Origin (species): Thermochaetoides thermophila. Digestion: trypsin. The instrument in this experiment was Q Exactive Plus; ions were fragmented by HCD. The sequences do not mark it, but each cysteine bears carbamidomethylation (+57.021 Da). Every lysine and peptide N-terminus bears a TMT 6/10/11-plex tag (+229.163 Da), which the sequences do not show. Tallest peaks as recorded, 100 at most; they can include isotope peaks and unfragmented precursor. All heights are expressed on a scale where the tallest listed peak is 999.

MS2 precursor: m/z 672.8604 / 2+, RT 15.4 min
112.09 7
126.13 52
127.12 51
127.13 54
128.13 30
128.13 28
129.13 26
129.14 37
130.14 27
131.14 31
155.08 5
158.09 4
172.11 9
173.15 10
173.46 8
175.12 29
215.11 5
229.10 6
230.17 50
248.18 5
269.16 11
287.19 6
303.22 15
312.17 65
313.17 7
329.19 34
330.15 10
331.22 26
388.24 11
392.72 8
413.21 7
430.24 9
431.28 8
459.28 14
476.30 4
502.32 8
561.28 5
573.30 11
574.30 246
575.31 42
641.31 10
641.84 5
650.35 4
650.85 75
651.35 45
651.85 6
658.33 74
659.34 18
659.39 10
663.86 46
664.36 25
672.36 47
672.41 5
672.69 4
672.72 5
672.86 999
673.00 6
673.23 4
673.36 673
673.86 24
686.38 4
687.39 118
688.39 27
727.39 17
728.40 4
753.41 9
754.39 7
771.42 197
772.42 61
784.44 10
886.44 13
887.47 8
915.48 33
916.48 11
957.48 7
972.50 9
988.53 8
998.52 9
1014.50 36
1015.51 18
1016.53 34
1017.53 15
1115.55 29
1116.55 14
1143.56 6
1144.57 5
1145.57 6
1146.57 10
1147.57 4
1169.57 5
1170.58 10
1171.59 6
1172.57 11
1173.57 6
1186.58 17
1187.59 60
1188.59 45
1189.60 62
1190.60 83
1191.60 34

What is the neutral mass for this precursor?
1343.706 Da, calculated as (m/z − 1.00728) × 2.

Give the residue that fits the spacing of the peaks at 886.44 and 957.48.
The spacing of 71.04 matches alanine (A), whose residue mass is 71.04.

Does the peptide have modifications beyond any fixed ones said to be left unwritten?
Modifications to report: none.

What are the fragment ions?
175.12 -> y_1, 329.19 -> y_3, 430.24 -> y_4, 561.28 -> y_5, 658.33 -> y_6, 771.42 -> y_7, 886.44 -> y_8, 957.48 -> y_9, 1014.50 -> y_10, 331.22 -> b_1, 388.24 -> b_2, 459.28 -> b_3, 574.30 -> b_4, 687.39 -> b_5, 784.44 -> b_6, 915.48 -> b_7, 1016.53 -> b_8, 158.09 -> y_1-NH3, 215.11 -> y_2-NH3, 312.17 -> y_3-NH3, 413.21 -> y_4-NH3, 641.31 -> y_6-NH3, 753.41 -> y_7-H2O, 754.39 -> y_7-NH3, 998.52 -> b_8-H2O, 303.22 -> a_1, 431.28 -> a_3, 659.39 -> a_5, 988.53 -> a_8, 663.86 -> p-H2O^2+, 672.86 -> p^2+, 155.08 -> int. PG, 229.10 -> int. PM, 330.15 -> int. PMT, 112.09 -> imm. R-NH3, 230.17 -> cleaved tag, 126.13 -> tag reporter, 127.12 -> tag reporter, 127.13 -> tag reporter, 128.13 -> tag reporter, 128.13 -> tag reporter, 129.13 -> tag reporter, 129.14 -> tag reporter, 130.14 -> tag reporter, 131.14 -> tag reporter, 313.17 -> y_3-NH3 iso1, 575.31 -> b_4 iso1, 659.34 -> y_6 iso1, 664.36 -> p-H2O^2+ iso1, 673.36 -> p^2+ iso1, 673.86 -> p^2+ iso2, 688.39 -> b_5 iso1, 772.42 -> y_7 iso1, 916.48 -> b_7 iso1, 1015.51 -> y_10 iso1, 1017.53 -> b_8 iso1

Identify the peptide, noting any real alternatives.
TGADIPMTPGR - 99%

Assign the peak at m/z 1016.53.
That's b_8 at m/z 1016.53, in other words the first 8 residues (TGADIPMT), charge 1+.

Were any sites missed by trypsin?
No site was missed.

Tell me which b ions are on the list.
b1, b2, b3, b4, b5, b6, b7 and b8.

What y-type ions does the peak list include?
y1, y3, y4, y5, y6, y7, y8, y9 and y10.